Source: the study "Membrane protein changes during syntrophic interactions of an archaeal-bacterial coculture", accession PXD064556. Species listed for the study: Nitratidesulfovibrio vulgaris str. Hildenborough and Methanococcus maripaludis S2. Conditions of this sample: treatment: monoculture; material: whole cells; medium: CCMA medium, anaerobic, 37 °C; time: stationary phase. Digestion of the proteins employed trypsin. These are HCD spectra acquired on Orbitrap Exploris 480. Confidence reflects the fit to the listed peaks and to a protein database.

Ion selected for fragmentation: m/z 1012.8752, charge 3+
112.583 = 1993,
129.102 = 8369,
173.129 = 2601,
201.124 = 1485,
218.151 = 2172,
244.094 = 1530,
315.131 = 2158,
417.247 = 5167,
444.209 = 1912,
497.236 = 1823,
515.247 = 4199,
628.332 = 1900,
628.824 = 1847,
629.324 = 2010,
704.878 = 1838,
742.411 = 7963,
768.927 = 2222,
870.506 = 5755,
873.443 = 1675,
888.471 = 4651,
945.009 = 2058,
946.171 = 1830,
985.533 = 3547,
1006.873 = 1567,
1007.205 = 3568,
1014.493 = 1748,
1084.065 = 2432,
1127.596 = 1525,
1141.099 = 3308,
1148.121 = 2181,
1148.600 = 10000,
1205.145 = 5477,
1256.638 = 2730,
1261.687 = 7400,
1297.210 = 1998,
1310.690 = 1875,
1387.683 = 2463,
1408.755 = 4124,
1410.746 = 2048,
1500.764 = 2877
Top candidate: SLNEAIKEEIEMIKFIYDKPIDAQAK
Reliability: firm
Chemical formula: C137H222N32O43S
Theoretical neutral mass: 3035.5889 Da
Precursor error: +4.9 ppm
Backbone bonds with an ion: 17 of 25
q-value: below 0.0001
Source protein: DUF2193 domain-containing protein (MMP0961, Q6LYM9)
Species: Methanococcus maripaludis
Explained peaks: y10 at 1148.600, y1-H2O at 129.102, y7 at 742.411, y11 at 1261.687, y8 at 870.506, y20++ at 1205.145, y4 at 417.247, b15++ at 888.471, b5 at 515.247, y12 at 1408.755, parent-NH3+++ at 1007.205, y9 at 985.533, y19++ at 1141.099, b13 at 1500.764, b11 at 1256.638, a2 at 173.129, b12 at 1387.683, b18++ at 1084.065, y13++ at 768.927, y2 at 218.151, NEA internal at 315.131, b16++ at 945.009, b11++ 13C at 629.324, y22++ at 1297.210, b4 at 444.209, b6 at 628.332, b22++ at 1310.690, b11++ at 628.824, y12++ at 704.878, y24+++ at 946.171, b5-H2O at 497.236, parent-H2O+++ at 1006.873, NE internal at 244.094, b10 at 1127.596, b2 at 201.124